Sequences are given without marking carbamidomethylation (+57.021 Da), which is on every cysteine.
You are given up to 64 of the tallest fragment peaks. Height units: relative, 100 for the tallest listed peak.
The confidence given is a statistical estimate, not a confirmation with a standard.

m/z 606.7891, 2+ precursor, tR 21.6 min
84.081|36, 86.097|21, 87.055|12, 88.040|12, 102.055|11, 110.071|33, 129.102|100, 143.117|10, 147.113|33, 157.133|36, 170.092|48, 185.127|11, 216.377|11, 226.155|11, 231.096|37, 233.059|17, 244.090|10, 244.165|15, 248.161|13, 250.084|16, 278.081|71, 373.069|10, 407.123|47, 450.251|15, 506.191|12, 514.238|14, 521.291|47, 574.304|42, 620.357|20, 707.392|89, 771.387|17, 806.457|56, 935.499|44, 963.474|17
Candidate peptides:
1) NM(+31.99)EVSVATTTK [0.85]
Mods: dioxidation on M2
Monoisotopic mass: 1211.5704 Da
Precursor error: -5.5 ppm
Explained intensity: 63%
Bonds covered: 8 of 10
Protein match: Apolipoprotein B-100 (APOB, P04114)
Protein positions: 3420-3430
Protein's organism: Homo sapiens
Order not shown by the fragments: N1-M2
Matched peaks: 129.102 is y1-H2O, 707.392 is y7, 278.081 is b2, 806.457 is y8, 407.123 is b3, 521.291 is y5, 935.499 is y9, 84.081 is immonium K-NH3, 147.113 is y1, 620.357 is y6, 250.084 is a2, 450.251 is y4, 248.161 is y2, 506.191 is b4, 87.055 is a1, 102.055 is immonium E

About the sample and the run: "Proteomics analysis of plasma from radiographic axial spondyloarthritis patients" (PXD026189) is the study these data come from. Material from Homo sapiens was analysed. The sample: material: depleted plasma; time: baseline; treatment: none (pre-treatment); clinical group: axial spondyloarthritis, non-responder. The protease used was trypsin. Instrument for these spectra: Q Exactive HF.